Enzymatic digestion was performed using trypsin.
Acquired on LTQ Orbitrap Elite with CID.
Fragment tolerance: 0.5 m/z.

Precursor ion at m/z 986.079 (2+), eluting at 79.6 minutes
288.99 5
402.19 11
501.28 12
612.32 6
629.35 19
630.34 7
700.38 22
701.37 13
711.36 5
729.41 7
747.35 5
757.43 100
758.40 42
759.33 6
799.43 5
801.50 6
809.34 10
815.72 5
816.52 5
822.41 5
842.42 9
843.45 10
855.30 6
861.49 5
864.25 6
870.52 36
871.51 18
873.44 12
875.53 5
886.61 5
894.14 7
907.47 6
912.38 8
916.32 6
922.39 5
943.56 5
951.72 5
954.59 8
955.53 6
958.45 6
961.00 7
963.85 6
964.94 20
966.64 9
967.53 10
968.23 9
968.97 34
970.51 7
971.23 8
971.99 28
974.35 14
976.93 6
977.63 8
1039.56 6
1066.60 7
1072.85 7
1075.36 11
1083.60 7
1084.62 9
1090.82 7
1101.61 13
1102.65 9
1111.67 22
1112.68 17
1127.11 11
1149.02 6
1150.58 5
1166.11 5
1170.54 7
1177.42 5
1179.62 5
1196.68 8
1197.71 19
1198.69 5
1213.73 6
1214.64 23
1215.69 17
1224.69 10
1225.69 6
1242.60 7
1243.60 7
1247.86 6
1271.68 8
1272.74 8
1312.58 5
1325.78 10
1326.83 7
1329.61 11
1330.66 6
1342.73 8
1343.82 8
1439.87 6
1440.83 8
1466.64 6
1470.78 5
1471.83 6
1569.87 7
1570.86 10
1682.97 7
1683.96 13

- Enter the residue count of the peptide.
  Length: 19 residues.

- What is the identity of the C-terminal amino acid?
  Arginine [R].

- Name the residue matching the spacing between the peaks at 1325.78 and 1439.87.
  Difference 114.09, in line with asparagine (N) (residue mass 114.04).

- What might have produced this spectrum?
  LIFSANTLQLLGAQVLGGR
Probability: 99%

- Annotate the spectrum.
  y3: 288.99
y4: 402.19
y5: 501.28
y6-NH3: 612.32
y6 or b6-NH3: 629.35
y7: 700.38
y7 isotope: 701.37
b7-H2O: 729.41
b7: 747.35
y8: 757.43
y8 isotope: 758.40
y16++: 799.43
b8-H2O: 842.42
b8-NH3: 843.45
y9: 870.52
y9 isotope: 871.51
y17++: 873.44
y10-NH3: 966.64
b9-H2O: 970.51
b10-H2O: 1083.60
b10-NH3: 1084.62
b10: 1101.61
b10 isotope: 1102.65
y11: 1111.67
y11 isotope: 1112.68
b11-H2O: 1196.68
b11-NH3: 1197.71
b11-NH3 isotope: 1198.69
b11: 1214.64
b11 isotope: 1215.69
y12: 1224.69
y12 isotope: 1225.69
b12: 1271.68
b12 isotope: 1272.74
y13: 1325.78
y13 isotope: 1326.83
b13: 1342.73
b13 isotope: 1343.82
y14: 1439.87
b14: 1470.78
b15: 1569.87
b16: 1682.97

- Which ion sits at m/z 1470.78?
  The peak at m/z 1470.78 is b14: the first 14 residues (LIFSANTLQLLGAQ), charge 1+.